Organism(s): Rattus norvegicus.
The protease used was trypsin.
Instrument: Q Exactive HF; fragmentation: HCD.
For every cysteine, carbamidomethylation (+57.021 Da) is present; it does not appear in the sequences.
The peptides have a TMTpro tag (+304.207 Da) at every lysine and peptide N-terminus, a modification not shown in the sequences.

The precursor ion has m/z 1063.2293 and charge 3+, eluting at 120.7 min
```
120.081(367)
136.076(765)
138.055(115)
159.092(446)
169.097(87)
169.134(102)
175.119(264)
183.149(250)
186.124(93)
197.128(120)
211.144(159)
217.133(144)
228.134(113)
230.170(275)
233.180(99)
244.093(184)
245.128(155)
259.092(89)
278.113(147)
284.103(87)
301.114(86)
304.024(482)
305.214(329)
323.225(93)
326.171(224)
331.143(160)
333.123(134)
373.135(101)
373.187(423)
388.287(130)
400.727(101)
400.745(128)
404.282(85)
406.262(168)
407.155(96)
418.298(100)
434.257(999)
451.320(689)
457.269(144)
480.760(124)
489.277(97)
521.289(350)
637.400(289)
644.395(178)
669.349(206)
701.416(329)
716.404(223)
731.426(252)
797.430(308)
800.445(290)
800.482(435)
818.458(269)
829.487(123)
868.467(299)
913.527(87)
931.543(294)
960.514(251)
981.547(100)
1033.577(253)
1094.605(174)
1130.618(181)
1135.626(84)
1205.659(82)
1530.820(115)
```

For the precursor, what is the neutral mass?
3186.666 Da, found by subtracting 1.00728 from the m/z and multiplying the difference by 3.

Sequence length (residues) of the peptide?
Residues: 22.

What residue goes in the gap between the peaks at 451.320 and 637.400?
They sit 186.080 apart, and that matches tryptophan (W) (residue mass 186.079).

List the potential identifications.
EPLGVCLGIGAWNYPFQIACWK
Estimated probability: 99%

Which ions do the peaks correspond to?
- 120.081: imm. F
- 136.076: imm. Y
- 159.092: imm. W
- 183.149: internal PL-CO
- 211.144: internal PL
- 217.133: internal PF-CO
- 228.134: internal GIG
- 245.128: internal PF
- 278.113: internal NY
- 305.214: cleaved tag
- 331.143: internal CLG
- 373.187: internal PFQ
- 406.262: a1
- 434.257: b1
- 451.320: y1
- 637.400: y2
- 644.395: b3
- 701.416: b4
- 797.430: y3
- 800.482: b5
- 868.467: y4
- 960.514: b6
- 981.547: y5
- 1130.618: b8

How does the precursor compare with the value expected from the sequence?
The calculated m/z is 1063.2287, so the error is +0.5 ppm.